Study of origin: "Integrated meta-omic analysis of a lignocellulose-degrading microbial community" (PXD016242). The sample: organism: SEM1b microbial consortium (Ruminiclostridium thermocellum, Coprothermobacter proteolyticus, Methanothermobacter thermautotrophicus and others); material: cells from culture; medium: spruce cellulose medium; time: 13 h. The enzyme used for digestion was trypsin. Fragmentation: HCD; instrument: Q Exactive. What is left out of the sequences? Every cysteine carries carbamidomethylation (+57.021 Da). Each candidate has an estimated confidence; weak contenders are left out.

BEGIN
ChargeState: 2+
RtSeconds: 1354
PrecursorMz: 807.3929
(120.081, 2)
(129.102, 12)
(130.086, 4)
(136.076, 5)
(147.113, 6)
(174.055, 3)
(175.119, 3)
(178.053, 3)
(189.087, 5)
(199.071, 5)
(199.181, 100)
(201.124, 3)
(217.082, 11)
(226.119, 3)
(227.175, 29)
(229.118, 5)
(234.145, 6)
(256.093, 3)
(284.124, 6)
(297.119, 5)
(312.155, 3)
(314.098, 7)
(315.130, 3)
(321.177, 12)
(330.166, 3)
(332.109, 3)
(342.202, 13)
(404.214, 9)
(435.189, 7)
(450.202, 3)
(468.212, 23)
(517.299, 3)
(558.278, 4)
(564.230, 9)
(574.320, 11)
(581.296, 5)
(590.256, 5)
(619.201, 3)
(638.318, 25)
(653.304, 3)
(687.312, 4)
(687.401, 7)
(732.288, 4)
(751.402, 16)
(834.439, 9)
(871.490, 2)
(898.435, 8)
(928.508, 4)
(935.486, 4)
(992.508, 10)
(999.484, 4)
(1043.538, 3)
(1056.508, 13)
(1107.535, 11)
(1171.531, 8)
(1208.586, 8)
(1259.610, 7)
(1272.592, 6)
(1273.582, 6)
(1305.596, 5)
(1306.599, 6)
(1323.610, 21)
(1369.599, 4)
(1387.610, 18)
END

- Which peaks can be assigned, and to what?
  y1 = 147.113; y2 = 234.145; y3 = 321.177; y4 = 468.212; y5 = 581.296; y6 = 638.318; y7 = 751.402; y8 = 898.435; y9 = 999.484; y10 = 1056.508; y11 = 1171.531; y12 = 1272.592; y13 = 1387.610; b2 = 227.175; b3 = 342.202; b5 = 558.278; y1-H2O = 129.102; y1-NH3 = 130.086; y4-CH4SO = 404.214; y4-H2O = 450.202; y5-CH4SO = 517.299; y6-CH4SO = 574.320; y7-CH4SO = 687.401; y8-CH4SO = 834.439; y9-CH4SO = 935.486; y10-CH4SO = 992.508; y11-CH4SO = 1107.535; y12-CH4SO = 1208.586; y13-CH4SO = 1323.610; y13-H2O = 1369.599; a2 = 199.181; int DT-CO = 189.087; int DT-H2O = 199.071; int ID-CO = 201.124; int DT = 217.082; int ID = 229.118; int IDT-H2O = 312.155; int DTD-H2O = 314.098; int IDT = 330.166; int DTD = 332.109; int IM[Oxidation]SS = 435.189

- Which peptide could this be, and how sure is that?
  LIDTDGTM[Oxidation]LGIM[Oxidation]SSK
Probability: 99%